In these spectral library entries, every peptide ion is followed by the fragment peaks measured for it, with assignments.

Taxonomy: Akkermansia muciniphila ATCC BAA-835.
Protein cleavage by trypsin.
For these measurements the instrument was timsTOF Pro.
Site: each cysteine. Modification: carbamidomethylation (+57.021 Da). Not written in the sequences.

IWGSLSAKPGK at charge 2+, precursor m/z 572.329
[844.49,1000] [y(9)]
[1030.57,563] [y(10)]
[1143.65,560] [parent]
[587.35,281] [y(6)]
[272.18,268] [a(2)]
[787.47,244] [y(8)]
[700.43,206] [y(7)]
[300.17,175] [b(2)]
[301.19,117] [y(3)]
[500.32,100] [y(5)]
[507.27,98] [y(10)-NH3²⁺]
[826.47,94] [y(9)-H2O]
[539.30,69] [b(5)-H2O]
[861.42,67]
[429.28,59] [y(4)]
[529.31,59] [a(5)]
[357.19,56] [b(3)]
[398.22,55]
[583.33,53]
[426.21,51] [b(4)-H2O]
[331.13,45]
[398.20,43]
[1125.63,40]
[444.22,39] [b(4)]
[416.22,39]
[446.23,36]
[413.21,32]
[599.34,31]
[267.11,31]
[487.75,30]
[353.18,28]
[512.29,28]
[427.21,28]
[380.20,27]
[416.21,26]
[331.14,24]
[544.30,21]
[557.31,21] [b(5)]
[602.30,20]
[730.38,20]
[345.18,20] [int. GSLS]
[376.71,20]
[698.36,19]
[327.17,18]
[521.28,18]
[716.39,18]
[518.50,18]
[498.27,17]
[371.21,17]
[423.25,16]
[541.33,16]
[484.21,16]
[511.30,16]
[641.36,14]
[687.37,14]
[407.71,14]
[329.18,14]
[516.30,14]
[842.23,13]
[244.11,13] [int. WG]
[240.13,13]
[569.35,13]
[287.17,13]
[397.19,13]
Conf.: high, 99%

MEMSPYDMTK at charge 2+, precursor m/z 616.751
[754.34,1000] [y(6)]
[972.41,591] [y(8)]
[841.37,583] [y(7)]
[261.09,355] [b(2)]
[1232.50,326] [parent]
[233.10,208] [a(2)]
[392.13,144] [b(3)]
[1214.48,125]
[1101.45,112] [y(9)]
[479.16,109] [b(4)]
[657.29,86] [y(5)]
[494.23,85] [y(4)]
[376.15,85] [int. PYD]
[1232.63,83]
[1184.50,70]
[754.30,67]
[594.22,57]
[379.20,54] [y(3)]
[695.27,47]
[776.39,42]
[954.40,40] [y(8)-H2O]
[934.46,39]
[348.13,38]
[450.16,35]
[972.38,34]
[507.19,33] [int. PYDM]
[477.70,31] [y(8)-H2O²⁺]
[823.36,30] [y(7)-H2O]
[234.09,30]
[848.43,29]
[598.74,29]
[461.15,29] [b(4)-H2O]
[677.25,27]
[330.11,24]
[551.23,24] [y(9)²⁺]
[1083.44,24] [y(9)-H2O]
[1216.48,22]
[1006.49,20]
[494.20,20]
[725.26,19]
[676.35,18]
[672.37,18]
[394.13,18]
[854.30,18] [b(7)]
[263.09,17]
[263.09,17]
[542.23,17] [y(9)-H2O²⁺]
[234.11,16]
[576.22,16] [b(5)]
[624.26,14]
[707.26,14]
[374.12,14] [b(3)-H2O]
[462.21,14]
[481.16,14]
[736.32,13]
[464.18,13]
[625.31,13]
[584.24,12]
[600.28,12]
[826.32,12]
[467.49,11]
[213.08,11]
[434.14,11]
[421.19,11] [y(7)²⁺]
Conf.: high, 99%

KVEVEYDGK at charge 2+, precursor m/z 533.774
[1066.54,1000] [parent]
[839.38,167] [y(7)]
[1049.52,140]
[938.45,100] [y(8)]
[863.41,70] [b(7)]
[710.33,61] [y(6)]
[611.26,61] [y(5)]
[482.22,38] [y(4)]
[319.16,24] [y(3)]
[1066.59,23]
[821.37,23] [y(7)-H2O]
[920.43,20] [b(8)]
[585.32,20] [b(5)]
[593.25,18] [y(5)-H2O]
[1031.50,15]
[636.25,15]
[524.77,14] [parent-H2O²⁺]
[748.39,13] [b(6)]
[428.29,12]
[204.13,12] [y(2)]
[357.21,11] [b(3)]
Conf.: high, 99%

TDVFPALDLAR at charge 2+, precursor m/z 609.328
[755.44,1000] [y(7)]
[316.15,220] [b(3)]
[902.51,122] [y(8)]
[378.22,84] [y(7)²⁺]
[658.39,68] [y(6)]
[217.08,63] [b(2)]
[946.52,63]
[435.22,58] [a(4)]
[463.22,44] [b(4)]
[359.23,44]
[364.15,38]
[601.27,28]
[330.17,26]
[288.15,25]
[219.15,25]
[587.36,23] [y(5)]
[452.26,22]
[353.67,22]
[413.20,19]
[457.25,19]
[246.16,18]
[572.22,17]
[386.20,17]
[211.15,17]
[744.41,17]
[417.21,16]
[418.19,16]
[896.48,16]
[510.28,16]
[755.11,16]
[863.47,16]
[594.72,15]
[340.19,15]
[687.35,15]
[385.22,14]
[645.28,14]
[397.21,14] [int. PALD]
[332.16,13]
[555.31,13]
[841.34,13]
[353.20,13]
[771.85,13]
[523.26,13]
[773.46,13]
[847.50,13]
[243.14,13]
[273.18,13]
[756.39,12]
[332.20,12]
[805.44,12]
[289.15,12]
[767.48,12]
[714.42,11]
[346.14,11]
[492.25,11]
[288.16,11] [a(3)]
[439.26,11]
[762.45,11]
[676.24,10]
[751.42,10]
[903.54,10]
[991.57,10]
Conf.: high, 99%